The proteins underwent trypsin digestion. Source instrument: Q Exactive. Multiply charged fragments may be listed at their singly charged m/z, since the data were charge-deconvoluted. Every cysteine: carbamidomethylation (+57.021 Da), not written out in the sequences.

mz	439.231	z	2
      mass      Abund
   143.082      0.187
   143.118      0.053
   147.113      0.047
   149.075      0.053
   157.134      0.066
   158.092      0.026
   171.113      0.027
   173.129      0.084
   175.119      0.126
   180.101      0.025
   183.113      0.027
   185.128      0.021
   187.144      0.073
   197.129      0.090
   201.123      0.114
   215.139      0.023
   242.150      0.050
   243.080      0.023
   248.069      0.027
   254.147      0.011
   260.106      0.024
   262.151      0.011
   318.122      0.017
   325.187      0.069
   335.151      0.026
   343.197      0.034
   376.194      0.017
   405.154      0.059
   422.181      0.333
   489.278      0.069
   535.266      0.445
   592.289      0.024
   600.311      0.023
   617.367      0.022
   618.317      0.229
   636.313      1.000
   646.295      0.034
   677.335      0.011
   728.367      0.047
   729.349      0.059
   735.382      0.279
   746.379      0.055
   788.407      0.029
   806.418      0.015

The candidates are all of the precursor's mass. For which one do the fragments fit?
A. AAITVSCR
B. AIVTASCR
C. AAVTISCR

AAVTISCR, labeled C.

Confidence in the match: confident, 99%
Peak assignments:
b2 143.08
internal AV-CO 143.12
y1-NH3 158.09
internal AV 171.11
internal VT-CO 173.13
y1 175.12
internal VT-H2O 183.11
internal TI-CO 187.14
internal TI-H2O 197.13
internal VT 201.12
internal TI 215.14
b3 242.15
internal SC 248.07
y2-NH3 318.12
b4-H2O 325.19
y2 335.15
b4 343.20
y3-NH3 405.15
y3 422.18
y4 535.27
y5 636.31
y6 735.38
y7-H2O 788.41
y7 806.42